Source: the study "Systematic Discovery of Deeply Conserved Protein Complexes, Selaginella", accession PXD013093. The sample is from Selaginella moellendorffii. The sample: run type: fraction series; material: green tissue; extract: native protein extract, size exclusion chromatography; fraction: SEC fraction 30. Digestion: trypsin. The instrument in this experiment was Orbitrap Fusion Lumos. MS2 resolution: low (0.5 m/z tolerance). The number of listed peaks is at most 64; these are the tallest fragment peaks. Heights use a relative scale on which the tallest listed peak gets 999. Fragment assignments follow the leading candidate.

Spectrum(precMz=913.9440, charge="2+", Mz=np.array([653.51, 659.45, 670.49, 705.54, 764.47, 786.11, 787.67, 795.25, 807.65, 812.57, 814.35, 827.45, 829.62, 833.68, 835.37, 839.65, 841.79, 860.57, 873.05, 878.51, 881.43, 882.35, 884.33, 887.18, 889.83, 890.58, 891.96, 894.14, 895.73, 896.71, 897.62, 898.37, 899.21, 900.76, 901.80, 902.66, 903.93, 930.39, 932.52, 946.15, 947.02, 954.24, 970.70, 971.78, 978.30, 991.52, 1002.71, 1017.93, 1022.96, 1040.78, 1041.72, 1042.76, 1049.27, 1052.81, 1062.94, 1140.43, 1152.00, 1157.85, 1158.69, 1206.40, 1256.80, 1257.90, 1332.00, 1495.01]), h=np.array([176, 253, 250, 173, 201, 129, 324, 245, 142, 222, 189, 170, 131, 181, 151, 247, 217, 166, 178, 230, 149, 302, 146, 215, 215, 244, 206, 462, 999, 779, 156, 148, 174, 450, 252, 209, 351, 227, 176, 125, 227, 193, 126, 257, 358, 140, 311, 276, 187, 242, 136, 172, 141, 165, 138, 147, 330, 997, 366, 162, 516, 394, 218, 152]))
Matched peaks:
653.51 → b6-NH3
659.45 → y5
670.49 → b6
787.67 → y6
839.65 → b8-NH3
900.76 → y7
901.80 → y7 isotope
971.78 → y8
1040.78 → b10
1041.72 → b10 isotope
1042.76 → y9
1157.85 → y10
1158.69 → y10 isotope
1256.80 → y11
1257.90 → y11 isotope
1332.00 → b12
1495.01 → b13
Proposed peptides:
* DLDNLVDAALQYYGEK [99%]
Chemical formula: C81H123N19O29
Mass error: +0.0 ppm
Share of listed intensity explained: 33%
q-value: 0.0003
Stretches of unproven order: D1-L5, G14-K16